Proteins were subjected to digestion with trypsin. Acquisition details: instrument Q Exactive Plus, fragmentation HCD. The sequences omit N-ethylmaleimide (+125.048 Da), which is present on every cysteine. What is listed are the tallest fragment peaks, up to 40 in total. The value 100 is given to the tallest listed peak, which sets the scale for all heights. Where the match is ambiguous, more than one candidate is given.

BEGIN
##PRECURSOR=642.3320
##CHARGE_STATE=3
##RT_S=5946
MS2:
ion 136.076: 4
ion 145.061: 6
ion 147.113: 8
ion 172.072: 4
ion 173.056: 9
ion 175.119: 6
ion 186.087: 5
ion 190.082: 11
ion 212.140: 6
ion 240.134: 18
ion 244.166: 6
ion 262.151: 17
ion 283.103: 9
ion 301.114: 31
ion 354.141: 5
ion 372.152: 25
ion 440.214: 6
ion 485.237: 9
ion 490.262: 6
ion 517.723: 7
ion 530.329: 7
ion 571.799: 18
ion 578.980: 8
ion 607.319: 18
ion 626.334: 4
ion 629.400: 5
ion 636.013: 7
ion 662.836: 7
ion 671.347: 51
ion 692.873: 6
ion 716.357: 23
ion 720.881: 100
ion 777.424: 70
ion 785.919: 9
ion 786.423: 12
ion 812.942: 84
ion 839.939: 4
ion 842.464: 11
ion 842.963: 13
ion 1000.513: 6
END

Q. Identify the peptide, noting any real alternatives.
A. DGQALVQAGNRVPEVESR
Confidence in the match: 0.99

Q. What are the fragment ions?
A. 720.88 is y13²⁺; 812.94 is y15²⁺; 777.42 is y14²⁺; 671.35 is y12²⁺; 301.11 is b3; 372.15 is b4; 716.36 is y6; 607.32 is y11²⁺; 571.80 is y10²⁺; 262.15 is y2; 485.24 is b5; 283.10 is b3-H2O; 173.06 is b2; 662.84 is y12-NH3²⁺; 490.26 is y4; 175.12 is y1; 145.06 is a2; 186.09 is int. GQ; 354.14 is b4-H2O; 172.07 is int. GN

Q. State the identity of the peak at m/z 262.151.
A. The ion at m/z 262.151 is y2, corresponding to the last 2 residues (SR), charge 1+.